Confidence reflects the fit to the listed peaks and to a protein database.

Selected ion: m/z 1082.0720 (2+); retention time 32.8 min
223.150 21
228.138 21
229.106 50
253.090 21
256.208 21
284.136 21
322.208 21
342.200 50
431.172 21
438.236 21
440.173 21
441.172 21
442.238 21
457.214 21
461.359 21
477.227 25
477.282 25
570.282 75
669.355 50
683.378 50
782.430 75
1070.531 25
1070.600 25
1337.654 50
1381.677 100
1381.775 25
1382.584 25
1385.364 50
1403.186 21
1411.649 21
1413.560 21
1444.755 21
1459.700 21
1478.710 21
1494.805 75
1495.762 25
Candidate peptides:
1) NNVEIVLPVDFVTADKFDK | 60%
Observed mass: 2162.129 Da
Explained peaks:
223.150 21 ?
228.138 21 ?
229.106 50 ?
253.090 21 ?
256.208 21 ?
284.136 21 ?
322.208 21 ?
342.200 50 int. VEI
431.172 21 ?
438.236 21 ?
440.173 21 b4-NH3
441.172 21 ?
442.238 21 ?
457.214 21 ?
461.359 21 ?
477.227 25 ?
477.282 25 ?
570.282 75 b5
669.355 50 b6
683.378 50 ?
782.430 75 b7
1070.531 25 y9
1070.600 25 ?
1337.654 50 ?
1381.677 100 y12
1381.775 25 ?
1382.584 25 ?
1385.364 50 ?
1403.186 21 ?
1411.649 21 ?
1413.560 21 ?
1444.755 21 ?
1459.700 21 ?
1478.710 21 ?
1494.805 75 y13
1495.762 25 ?

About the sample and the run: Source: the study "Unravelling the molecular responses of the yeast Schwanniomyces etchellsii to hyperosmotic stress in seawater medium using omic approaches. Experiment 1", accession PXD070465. Recorded for this sample: organism: Schwanniomyces etchellsii; strain: CECT 11406; material: yeast cells. Protein cleavage by trypsin. Measured on TripleTOF 6600+.